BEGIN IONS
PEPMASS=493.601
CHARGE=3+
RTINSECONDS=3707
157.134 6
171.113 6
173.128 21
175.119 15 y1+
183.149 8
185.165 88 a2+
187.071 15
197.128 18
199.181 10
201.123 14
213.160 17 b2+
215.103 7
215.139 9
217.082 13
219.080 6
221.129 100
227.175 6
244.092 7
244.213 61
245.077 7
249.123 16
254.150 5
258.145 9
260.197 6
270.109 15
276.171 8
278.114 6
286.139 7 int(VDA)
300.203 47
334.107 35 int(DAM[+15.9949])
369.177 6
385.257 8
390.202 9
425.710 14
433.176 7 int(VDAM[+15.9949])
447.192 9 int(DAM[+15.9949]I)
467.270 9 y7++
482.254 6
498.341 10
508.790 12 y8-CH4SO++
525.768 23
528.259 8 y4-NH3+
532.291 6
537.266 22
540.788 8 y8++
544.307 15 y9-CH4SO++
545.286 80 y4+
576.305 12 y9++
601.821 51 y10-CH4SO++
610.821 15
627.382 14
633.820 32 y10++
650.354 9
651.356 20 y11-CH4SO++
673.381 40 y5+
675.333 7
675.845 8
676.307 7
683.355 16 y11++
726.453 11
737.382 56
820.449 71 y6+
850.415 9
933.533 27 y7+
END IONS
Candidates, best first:
* LVDAM[+15.9949]IFKPLC[+57.0215]R (confidence 99%)
Monoisotopic mass: 1477.7785 Da
Explained intensity: 47%
Backbone bonds with an ion: 9 of 11
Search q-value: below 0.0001
Species: Entamoeba histolytica
Observed mass: 1477.781 Da

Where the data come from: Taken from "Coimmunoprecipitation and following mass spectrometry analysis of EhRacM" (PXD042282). The sample is from Entamoeba histolytica HM-1:IMSS. The study asks which proteins bind the Rho small GTPase EhRacM, a negative regulator of macropinocytosis in Entamoeba histolytica. HA-tagged EhRacM and an empty HA vector (mock) were expressed in trophozoites, crosslinked, and immunoprecipitated with anti-HA. Three independent co-IP pairs were analysed by shotgun proteomics. The sample: strain: HM-1:IMSS; material: trophozoites; genotype: HA-EhRacM overexpression; treatment: DSP crosslinking; medium: BIS medium; extract: anti-HA co-immunoprecipitation eluate. For digestion, trypsin was used. The mass spectrometer used for acquisition was Orbitrap Fusion Lumos.